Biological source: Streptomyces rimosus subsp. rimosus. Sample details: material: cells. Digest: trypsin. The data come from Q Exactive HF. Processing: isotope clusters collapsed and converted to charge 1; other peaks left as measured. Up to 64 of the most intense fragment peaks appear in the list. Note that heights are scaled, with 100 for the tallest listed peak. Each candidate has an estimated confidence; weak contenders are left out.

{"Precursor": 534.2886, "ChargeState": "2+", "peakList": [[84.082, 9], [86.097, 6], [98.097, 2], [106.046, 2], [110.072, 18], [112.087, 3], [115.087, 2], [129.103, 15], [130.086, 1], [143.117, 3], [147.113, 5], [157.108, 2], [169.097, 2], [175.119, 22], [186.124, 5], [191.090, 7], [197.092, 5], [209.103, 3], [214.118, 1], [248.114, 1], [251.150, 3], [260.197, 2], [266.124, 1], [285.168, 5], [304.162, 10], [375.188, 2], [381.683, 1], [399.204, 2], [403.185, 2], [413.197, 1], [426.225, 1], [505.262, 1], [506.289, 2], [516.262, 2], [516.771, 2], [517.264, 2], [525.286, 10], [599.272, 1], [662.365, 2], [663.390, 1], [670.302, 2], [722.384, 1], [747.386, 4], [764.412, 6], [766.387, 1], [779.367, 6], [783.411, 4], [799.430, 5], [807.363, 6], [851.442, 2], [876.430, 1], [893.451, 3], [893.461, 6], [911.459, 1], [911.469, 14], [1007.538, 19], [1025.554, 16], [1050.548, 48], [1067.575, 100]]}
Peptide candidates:
#1 AGRPRPEER | 90%
PTMs: none; Formula: C43H74N18O14; Explained intensity: 42%; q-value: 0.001; Protein: Pseudouridine synthase (rluB, A0ABY3ZAP9); Neutral mass: 1066.563 Da; Residues the ladder does not order: A1-R3, P4-E7
Explained peaks:
m/z 112.087: imm R-NH3
m/z 157.108: y1-H2O
m/z 175.119: y1
m/z 285.168: b3
m/z 304.162: y2
m/z 525.286: precursor-H2O²⁺
m/z 747.386: b7-NH3
m/z 764.412: b7
m/z 766.387: y6-NH3
m/z 783.411: y6
m/z 876.430: b8-NH3
m/z 893.461: b8
m/z 1067.575: precursor